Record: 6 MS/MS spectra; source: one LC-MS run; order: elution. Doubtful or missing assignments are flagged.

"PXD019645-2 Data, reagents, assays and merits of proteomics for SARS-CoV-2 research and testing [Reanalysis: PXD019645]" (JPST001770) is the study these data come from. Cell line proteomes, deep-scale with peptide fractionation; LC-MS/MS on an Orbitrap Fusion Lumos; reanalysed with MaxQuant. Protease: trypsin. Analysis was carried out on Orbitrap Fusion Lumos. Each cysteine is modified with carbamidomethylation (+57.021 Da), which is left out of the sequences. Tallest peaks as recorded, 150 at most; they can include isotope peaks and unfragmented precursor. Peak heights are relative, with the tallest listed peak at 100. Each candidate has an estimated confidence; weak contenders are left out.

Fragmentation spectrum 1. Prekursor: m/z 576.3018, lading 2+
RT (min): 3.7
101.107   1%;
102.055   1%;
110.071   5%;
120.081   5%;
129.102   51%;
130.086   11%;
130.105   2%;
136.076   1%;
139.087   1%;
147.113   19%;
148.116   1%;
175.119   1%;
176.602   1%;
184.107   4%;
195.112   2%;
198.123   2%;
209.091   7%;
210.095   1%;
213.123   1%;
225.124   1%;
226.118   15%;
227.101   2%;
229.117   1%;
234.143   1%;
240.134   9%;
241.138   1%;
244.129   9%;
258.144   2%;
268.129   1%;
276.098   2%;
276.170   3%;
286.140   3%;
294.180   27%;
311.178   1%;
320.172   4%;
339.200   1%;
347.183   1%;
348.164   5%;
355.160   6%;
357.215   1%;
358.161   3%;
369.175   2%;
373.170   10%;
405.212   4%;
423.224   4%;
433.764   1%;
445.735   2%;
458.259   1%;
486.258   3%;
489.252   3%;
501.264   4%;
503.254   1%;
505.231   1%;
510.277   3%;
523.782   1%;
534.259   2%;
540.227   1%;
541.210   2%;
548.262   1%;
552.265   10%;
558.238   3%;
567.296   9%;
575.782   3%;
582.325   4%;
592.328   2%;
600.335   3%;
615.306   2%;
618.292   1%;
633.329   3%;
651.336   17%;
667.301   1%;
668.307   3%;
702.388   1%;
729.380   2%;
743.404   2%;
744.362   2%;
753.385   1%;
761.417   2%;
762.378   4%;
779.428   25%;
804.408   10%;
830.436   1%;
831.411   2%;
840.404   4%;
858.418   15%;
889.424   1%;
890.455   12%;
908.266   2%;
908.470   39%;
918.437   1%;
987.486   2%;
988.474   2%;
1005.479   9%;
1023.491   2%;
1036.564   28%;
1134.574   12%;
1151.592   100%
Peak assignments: 147.113 = y(1) +K; 294.180 = y(2) +F; 423.224 = y(3) +E; 552.265 = y(4) +E; 651.336 = y(5) +V; 779.428 = y(6) +K; 908.470 = y(7) +E; 1036.564 = y(8) +K; 244.129 = b(2) +DK; 373.170 = b(3) +E; 501.264 = b(4) +K; 600.335 = b(5) +V; 729.380 = b(6) +E; 858.418 = b(7) +E; 1005.479 = b(8) +F; 129.102 = y(1)-H2O; 130.086 = y(1)-NH3; 276.170 = y(2)-H2O; 405.212 = y(3)-H2O; 534.259 = y(4)-H2O; 633.329 = y(5)-H2O; 761.417 = y(6)-H2O; 890.455 = y(7)-H2O; 445.735 = y(7)-H2O(2+); 510.277 = y(8)-NH3(2+); 226.118 = b(2)-H2O; 227.101 = b(2)-NH3; 355.160 = b(3)-H2O; 582.325 = b(5)-H2O; 840.404 = b(7)-H2O; 987.486 = b(8)-H2O; 567.296 = precursor-H2O(2+); 1151.592 = precursor; 229.117 = internal-VE; 240.134 = internal-KE-H2O; 258.144 = internal-KE; 339.200 = internal-EKV-H2O; 357.215 = internal-EKV; 358.161 = internal-VEE; 486.258 = internal-EKVE; 505.231 = internal-VEEF; 101.107 = Imm-K; 102.055 = Imm-E; 120.081 = Imm-F; 130.105 = y(1)-H2O+i; 148.116 = y(1)+i; 241.138 = internal-KE-H2O+i
Candidate: DKEKVEEFK
Probability correct: 99%
Cleavages seen: 8 of 8

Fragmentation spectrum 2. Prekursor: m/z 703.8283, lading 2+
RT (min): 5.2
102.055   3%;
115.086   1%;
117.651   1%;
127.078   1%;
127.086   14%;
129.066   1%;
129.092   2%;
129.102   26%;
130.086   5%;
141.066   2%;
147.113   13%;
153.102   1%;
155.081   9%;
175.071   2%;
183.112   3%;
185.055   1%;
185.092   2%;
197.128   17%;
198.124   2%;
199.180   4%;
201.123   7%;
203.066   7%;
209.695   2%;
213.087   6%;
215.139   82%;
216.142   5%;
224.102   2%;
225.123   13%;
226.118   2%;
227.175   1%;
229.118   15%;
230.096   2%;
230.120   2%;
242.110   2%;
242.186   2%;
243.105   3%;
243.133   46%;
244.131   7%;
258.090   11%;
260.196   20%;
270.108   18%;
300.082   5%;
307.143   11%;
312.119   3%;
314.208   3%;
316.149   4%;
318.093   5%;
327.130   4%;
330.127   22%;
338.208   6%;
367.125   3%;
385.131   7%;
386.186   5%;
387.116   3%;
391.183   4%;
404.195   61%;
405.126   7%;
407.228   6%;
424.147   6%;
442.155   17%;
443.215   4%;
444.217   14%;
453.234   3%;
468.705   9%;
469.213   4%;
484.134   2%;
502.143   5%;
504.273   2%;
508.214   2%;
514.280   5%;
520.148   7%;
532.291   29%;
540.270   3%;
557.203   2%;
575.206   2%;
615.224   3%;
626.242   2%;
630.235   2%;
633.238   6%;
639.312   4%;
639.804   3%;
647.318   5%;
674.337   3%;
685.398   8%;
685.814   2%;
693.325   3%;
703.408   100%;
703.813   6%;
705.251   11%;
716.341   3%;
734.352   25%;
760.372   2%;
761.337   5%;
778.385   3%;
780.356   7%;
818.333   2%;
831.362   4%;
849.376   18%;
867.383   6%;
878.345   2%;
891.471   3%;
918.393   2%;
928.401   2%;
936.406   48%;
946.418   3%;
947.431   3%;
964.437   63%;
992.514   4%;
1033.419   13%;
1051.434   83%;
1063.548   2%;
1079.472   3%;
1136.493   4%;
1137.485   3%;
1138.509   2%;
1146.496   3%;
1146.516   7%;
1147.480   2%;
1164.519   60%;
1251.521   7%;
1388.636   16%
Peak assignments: 147.113 = y(1) +K; 307.143 = y(2) +C; 404.195 = y(3) +P; 532.291 = y(4) +K; 647.318 = y(5) +D; 734.352 = y(6) +S; 849.376 = y(7) +D; 936.406 = y(8) +S; 468.705 = y(8)(2+); 1051.434 = y(9) +D; 1164.519 = y(10) +L; 243.133 = b(2) +EL; 129.102 = y(1)-H2O; 130.086 = y(1)-NH3; 386.186 = y(3)-H2O; 514.280 = y(4)-H2O; 716.341 = y(6)-H2O; 831.362 = y(7)-H2O; 918.393 = y(8)-H2O; 1033.419 = y(9)-H2O; 1146.516 = y(10)-H2O; 225.123 = b(2)-H2O; 338.208 = b(3)-H2O; 453.234 = b(4)-H2O; 540.270 = b(5)-H2O; 102.055 = a(1); 215.139 = a(2); 175.071 = internal-DS-CO; 185.055 = internal-DS-H2O; 199.180 = internal-LL-CO; 201.123 = internal-LD-CO; 203.066 = internal-DS; 227.175 = internal-LL; 229.118 = internal-LD; 230.096 = internal-PC-CO; 244.131 = internal-DK; 258.090 = internal-PC; 300.082 = internal-DSD-H2O; 316.149 = internal-LDS; 318.093 = internal-DSD; 405.126 = internal-DSDS; 216.142 = a(2)+i; 230.120 = internal-LD+i
Candidate: ELLDSDSDKPCK
Probability correct: 99%
Cleavages seen: 10 of 11

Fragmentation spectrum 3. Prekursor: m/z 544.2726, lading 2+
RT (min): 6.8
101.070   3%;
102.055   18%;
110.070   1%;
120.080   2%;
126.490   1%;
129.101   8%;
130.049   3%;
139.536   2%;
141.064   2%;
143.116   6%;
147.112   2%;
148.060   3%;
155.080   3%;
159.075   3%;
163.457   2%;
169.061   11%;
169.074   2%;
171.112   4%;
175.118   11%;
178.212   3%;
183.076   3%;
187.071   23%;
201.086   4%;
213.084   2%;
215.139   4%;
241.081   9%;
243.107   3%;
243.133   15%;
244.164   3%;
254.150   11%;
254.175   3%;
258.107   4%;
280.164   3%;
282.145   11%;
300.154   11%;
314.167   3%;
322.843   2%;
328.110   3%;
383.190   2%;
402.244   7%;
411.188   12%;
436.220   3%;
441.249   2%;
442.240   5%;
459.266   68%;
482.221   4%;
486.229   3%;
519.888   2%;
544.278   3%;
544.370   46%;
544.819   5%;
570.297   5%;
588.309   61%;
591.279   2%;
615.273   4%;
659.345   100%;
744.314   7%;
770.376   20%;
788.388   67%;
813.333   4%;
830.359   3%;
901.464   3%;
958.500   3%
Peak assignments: 175.118 = y(1) +R; 402.244 = y(4) +GGL; 459.266 = y(5) +G; 588.309 = y(6) +E; 659.345 = y(7) +A; 788.388 = y(8) +E; 901.464 = y(9) +L; 958.500 = y(10) +G; 187.071 = b(2) +EG; 300.154 = b(3) +L; 442.240 = y(5)-NH3; 570.297 = y(6)-H2O; 770.376 = y(8)-H2O; 169.061 = b(2)-H2O; 282.145 = b(3)-H2O; 411.188 = b(4)-H2O; 482.221 = b(5)-H2O; 102.055 = a(1); 159.075 = a(2); 143.116 = internal-GL-CO; 171.112 = internal-GL; 183.076 = internal-EA-H2O; 201.086 = internal-EA; 215.139 = internal-LE-CO; 243.133 = internal-LE; 258.107 = internal-AEG; 314.167 = internal-LEA
Candidate: EGLEAEGGGLR
Probability correct: 99%
Cleavages seen: 8 of 10

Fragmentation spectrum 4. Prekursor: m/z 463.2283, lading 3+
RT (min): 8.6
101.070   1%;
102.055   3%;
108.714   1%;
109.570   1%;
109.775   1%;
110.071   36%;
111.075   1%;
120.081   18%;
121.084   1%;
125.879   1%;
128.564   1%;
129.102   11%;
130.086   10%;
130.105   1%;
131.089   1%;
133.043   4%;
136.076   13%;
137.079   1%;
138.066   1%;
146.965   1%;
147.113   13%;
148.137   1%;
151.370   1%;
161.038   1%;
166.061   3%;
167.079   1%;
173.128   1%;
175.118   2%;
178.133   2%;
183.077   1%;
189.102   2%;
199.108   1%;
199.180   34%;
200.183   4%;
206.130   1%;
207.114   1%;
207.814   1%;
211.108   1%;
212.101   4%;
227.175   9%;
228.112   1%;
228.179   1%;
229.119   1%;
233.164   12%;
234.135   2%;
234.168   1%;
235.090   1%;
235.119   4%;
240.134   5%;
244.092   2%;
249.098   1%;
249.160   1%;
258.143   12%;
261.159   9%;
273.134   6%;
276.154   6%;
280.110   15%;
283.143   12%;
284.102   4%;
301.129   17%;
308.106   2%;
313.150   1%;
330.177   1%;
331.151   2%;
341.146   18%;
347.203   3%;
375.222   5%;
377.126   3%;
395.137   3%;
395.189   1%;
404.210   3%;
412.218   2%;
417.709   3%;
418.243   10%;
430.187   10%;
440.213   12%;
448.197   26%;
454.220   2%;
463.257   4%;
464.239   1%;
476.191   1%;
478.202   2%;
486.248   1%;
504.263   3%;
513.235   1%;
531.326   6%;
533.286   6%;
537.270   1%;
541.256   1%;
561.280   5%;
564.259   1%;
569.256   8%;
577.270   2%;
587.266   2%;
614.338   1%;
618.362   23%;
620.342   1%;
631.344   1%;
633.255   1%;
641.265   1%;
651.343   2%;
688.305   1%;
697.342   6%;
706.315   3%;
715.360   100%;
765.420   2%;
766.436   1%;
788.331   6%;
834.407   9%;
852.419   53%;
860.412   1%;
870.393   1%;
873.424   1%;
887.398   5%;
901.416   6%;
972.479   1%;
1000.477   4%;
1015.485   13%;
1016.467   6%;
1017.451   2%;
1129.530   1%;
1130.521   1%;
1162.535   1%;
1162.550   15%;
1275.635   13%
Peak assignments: none
Candidate: no peptide assigned

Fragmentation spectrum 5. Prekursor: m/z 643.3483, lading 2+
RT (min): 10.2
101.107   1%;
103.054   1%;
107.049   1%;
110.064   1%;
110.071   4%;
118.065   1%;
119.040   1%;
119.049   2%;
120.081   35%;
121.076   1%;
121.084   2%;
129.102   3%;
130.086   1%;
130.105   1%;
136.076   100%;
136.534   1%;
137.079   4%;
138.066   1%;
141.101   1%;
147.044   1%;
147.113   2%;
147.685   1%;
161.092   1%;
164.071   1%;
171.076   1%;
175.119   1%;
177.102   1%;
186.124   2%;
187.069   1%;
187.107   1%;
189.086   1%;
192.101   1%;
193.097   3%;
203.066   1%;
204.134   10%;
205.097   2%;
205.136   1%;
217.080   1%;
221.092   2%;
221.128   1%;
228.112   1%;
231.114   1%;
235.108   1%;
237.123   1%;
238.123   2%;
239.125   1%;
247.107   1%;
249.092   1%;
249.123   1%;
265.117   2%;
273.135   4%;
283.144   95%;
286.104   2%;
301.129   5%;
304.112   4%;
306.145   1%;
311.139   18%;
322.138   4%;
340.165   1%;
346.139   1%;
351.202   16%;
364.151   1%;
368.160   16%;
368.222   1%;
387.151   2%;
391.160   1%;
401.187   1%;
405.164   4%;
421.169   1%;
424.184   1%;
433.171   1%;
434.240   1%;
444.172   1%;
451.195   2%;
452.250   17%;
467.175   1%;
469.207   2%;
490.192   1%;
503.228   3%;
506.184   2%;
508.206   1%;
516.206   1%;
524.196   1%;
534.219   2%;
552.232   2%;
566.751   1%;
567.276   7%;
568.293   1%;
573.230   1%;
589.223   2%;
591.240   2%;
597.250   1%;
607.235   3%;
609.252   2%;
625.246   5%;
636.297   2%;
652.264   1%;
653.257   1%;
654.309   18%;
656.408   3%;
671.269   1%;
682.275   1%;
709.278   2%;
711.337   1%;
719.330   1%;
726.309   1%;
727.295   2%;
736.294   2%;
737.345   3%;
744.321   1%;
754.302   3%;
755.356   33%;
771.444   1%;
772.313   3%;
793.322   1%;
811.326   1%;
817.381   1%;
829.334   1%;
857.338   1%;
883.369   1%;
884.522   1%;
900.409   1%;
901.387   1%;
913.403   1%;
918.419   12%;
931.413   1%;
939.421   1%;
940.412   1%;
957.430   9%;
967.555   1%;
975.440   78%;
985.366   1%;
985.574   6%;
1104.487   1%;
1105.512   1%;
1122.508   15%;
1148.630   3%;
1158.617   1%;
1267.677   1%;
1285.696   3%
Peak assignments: 175.119 = y(1) +R; 656.408 = y(6); 771.444 = y(7) +D; 884.522 = y(8) +L; 985.574 = y(9) +T; 1148.630 = y(10) +Y; 301.129 = b(2) +HY; 967.555 = y(9)-H2O; 273.135 = a(2); 1285.696 = precursor; 110.071 = Imm-H; 136.076 = Imm-Y; 137.079 = Imm-Y+i
Candidate: HYTLDASLPLR
Probability correct: 98%
Cleavages seen: 6 of 10

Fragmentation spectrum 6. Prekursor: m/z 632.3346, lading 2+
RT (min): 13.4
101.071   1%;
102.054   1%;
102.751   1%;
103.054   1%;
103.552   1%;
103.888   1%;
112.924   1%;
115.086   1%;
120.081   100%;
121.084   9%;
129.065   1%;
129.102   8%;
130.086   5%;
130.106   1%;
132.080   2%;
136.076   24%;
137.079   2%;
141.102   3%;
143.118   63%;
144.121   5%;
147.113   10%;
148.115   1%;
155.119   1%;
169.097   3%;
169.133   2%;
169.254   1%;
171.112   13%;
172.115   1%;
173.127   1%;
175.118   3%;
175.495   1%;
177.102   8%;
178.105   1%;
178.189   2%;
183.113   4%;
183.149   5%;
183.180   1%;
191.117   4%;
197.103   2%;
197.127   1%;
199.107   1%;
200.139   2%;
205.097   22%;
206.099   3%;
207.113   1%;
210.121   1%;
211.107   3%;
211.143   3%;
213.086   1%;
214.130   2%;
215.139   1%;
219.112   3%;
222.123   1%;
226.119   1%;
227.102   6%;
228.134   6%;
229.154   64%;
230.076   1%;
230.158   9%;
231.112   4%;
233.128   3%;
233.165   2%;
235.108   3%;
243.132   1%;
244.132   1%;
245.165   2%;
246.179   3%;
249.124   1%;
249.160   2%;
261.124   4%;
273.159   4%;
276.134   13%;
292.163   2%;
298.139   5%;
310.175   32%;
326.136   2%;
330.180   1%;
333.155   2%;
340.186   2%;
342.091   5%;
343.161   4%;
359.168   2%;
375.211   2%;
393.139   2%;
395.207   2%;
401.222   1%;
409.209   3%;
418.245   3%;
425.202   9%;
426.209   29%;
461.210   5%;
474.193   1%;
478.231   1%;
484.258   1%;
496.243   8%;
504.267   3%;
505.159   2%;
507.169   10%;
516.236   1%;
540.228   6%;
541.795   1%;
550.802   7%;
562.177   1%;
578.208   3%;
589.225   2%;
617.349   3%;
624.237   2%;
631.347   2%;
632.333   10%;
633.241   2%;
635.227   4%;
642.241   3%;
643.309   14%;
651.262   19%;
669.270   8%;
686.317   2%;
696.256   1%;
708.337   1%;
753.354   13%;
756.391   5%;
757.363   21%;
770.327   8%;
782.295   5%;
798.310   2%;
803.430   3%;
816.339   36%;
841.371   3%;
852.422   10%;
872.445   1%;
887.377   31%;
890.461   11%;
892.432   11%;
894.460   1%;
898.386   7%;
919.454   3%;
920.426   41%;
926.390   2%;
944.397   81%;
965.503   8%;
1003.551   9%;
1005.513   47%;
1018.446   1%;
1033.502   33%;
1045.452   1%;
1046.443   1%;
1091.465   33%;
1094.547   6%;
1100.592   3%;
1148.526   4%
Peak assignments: 147.113 = y(1) +K; 246.179 = y(2) +V; 504.267 = y(4) +EE; 617.349 = y(5) +I; 803.430 = y(6) +W; 890.461 = y(7) +S; 1003.551 = y(8) +L; 1100.592 = y(9) +P; 550.802 = y(9)(2+); 261.124 = b(2) +YP; 129.102 = y(1)-H2O; 130.086 = y(1)-NH3; 229.154 = y(2)-NH3; 872.445 = y(7)-H2O; 541.795 = y(9)-H2O(2+); 233.128 = a(2); 632.333 = precursor(2+); 102.054 = Imm-E; 136.076 = Imm-Y; 130.106 = y(1)-H2O+i; 137.079 = Imm-Y+i; 148.115 = y(1)+i; 230.158 = y(2)-NH3+i
Candidate: YPLSWIEEVK
Probability correct: 90%
Cleavages seen: 8 of 9